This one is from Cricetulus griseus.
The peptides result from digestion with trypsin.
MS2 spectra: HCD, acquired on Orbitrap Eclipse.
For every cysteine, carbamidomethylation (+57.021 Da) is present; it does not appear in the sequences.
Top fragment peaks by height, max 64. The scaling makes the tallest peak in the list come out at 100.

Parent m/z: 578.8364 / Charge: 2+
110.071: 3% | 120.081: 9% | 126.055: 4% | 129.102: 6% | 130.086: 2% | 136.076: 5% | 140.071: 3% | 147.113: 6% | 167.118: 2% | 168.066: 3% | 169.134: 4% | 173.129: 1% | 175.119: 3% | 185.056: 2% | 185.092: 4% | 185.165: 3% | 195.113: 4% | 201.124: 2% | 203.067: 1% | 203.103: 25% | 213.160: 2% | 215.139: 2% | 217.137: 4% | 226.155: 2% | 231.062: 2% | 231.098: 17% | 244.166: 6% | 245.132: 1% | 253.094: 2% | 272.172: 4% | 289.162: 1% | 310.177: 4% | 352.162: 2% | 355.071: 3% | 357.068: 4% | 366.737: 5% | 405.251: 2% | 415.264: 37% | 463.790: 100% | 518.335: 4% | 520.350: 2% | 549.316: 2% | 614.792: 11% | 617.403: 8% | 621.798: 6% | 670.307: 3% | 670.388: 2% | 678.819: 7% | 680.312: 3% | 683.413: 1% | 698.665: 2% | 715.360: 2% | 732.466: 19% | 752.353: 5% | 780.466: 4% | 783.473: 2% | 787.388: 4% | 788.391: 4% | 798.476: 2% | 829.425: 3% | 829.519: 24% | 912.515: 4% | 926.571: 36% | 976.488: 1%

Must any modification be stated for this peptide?
No, nothing to report.

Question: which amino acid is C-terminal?
K, that is, lysine.

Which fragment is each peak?
y1-H2O at 129.102; y1-NH3 at 130.086; Y immonium at 136.076; y1 at 147.113; int. PP-CO at 167.118; int. LV-CO at 185.165; int. PP at 195.113; a2 at 203.103; int. LV at 213.160; b2 at 231.098; y2 at 310.177; y6(2+) at 366.737; int. PPPL at 405.251; y7(2+) at 415.264; y8(2+) at 463.790; int. PPPLL at 518.335; int. PPLLV at 520.350; int. PPPLLV at 617.403; int. PPLLVY at 683.413; y6 at 732.466; y7 at 829.519; y8 at 926.571

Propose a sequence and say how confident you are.
TEPPPLLVYK
Certainty: high